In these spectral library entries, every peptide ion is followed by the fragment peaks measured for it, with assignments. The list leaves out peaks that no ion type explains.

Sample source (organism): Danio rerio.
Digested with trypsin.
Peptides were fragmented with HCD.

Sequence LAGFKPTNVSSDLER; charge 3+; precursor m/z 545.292
157.1340 544 a2
175.1195 282 y1
185.1290 300 b2
242.1500 73 b3
276.1720 98 FK internal
313.1513 67 PTN internal
361.2243 61 a4
389.2195 46 b4
412.2184 49 PTNV internal
417.2467 284 y3
532.2732 132 y4
559.2784 72 y10²⁺
619.3055 366 y5
623.3323 87 y11²⁺
623.8288 91 y11²⁺ iso1
706.3382 812 y6
725.3717 74 y13²⁺
760.8909 82 y14²⁺
761.3920 120 y14²⁺ iso1
805.4080 123 y7
829.4589 256 b8
919.4506 80 y8
1020.4998 95 y9
1099.5399 63 y10-H2O
1100.5330 113 y10-NH3
1117.5515 999 y10
Confidence: 99%

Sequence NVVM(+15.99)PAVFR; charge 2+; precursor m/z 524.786
141.1026 148 PA-CO internal
158.0929 40 y1-NH3
169.0975 197 PA internal
175.1194 167 y1
186.1242 999 a2
199.1452 18 VV internal
214.1192 460 b2
247.1113 105 VM(+15.99) internal
268.1666 51 PAV internal
295.1765 98 y5²⁺
296.1613 22 b3-NH3
305.1618 19 y2-NH3
313.1876 152 b3
322.1875 44 y2
336.6956 24 y6-CH4SO²⁺
368.6955 29 y6²⁺
421.2584 22 y3
492.2946 38 y4
492.7850 68 p-CH4SO²⁺
572.3182 66 y5-NH3
589.3469 997 y5
672.3842 331 y6-CH4SO
736.3827 209 y6
771.4529 528 y7-CH4SO
835.4519 185 y7
Confidence: 99%